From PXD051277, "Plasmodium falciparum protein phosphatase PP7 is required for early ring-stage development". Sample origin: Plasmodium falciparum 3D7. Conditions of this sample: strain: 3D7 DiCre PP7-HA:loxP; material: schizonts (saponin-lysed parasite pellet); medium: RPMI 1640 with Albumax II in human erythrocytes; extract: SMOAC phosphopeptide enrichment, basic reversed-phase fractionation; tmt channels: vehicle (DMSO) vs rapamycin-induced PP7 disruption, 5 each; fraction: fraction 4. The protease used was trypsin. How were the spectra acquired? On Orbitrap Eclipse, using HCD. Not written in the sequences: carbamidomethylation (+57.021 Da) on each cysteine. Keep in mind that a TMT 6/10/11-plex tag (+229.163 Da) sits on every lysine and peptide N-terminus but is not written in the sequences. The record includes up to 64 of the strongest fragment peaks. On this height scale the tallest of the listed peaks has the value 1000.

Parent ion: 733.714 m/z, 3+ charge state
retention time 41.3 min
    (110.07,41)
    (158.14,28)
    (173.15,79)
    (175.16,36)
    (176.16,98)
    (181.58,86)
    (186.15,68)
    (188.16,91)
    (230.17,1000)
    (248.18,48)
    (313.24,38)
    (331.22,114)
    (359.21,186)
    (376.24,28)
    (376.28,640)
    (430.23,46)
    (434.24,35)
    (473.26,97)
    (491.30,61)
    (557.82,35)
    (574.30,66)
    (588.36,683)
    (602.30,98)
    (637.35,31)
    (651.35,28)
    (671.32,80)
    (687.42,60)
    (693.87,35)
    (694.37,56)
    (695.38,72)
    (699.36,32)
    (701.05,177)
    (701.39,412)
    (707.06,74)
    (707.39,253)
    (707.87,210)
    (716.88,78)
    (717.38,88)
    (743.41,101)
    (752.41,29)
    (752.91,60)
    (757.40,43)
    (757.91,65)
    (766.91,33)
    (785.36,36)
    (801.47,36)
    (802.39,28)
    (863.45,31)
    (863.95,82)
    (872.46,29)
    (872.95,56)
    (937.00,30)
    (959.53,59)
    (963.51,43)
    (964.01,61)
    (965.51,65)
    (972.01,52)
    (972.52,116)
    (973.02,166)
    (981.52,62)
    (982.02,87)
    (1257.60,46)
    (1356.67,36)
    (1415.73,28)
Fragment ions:
- 230.17: cleaved tag
- 331.22: a1
- 359.21: b1
- 376.28: y1
- 473.26: b2
- 491.30: y2
- 574.30: a3
- 588.36: y3
- 602.30: b3
- 671.32: b4-98
- 687.42: y4
- 701.05: precursor-98^3
- 701.39: precursor-98^3+i
- 707.87: b9-98^2
- 757.40: b10-98^2
- 757.91: b10-98^2+i
- 785.36: b5-98
- 801.47: y5
- 863.45: b12-98^2
- 863.95: y11^2
- 959.53: y7
What it could be: {"ENES(+79.97)NKGTNVPDK": 0.98}
Modifications: phosphorylation on S4
Chemical formula: C81[13C]12H155N21[15N]3O34P
Intensity explained: 62%
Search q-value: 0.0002
Protein: EMP1-trafficking protein (PF3D7_0730900, Q8IBF2)
Residues: 1794-1806
Taxon: Plasmodium falciparum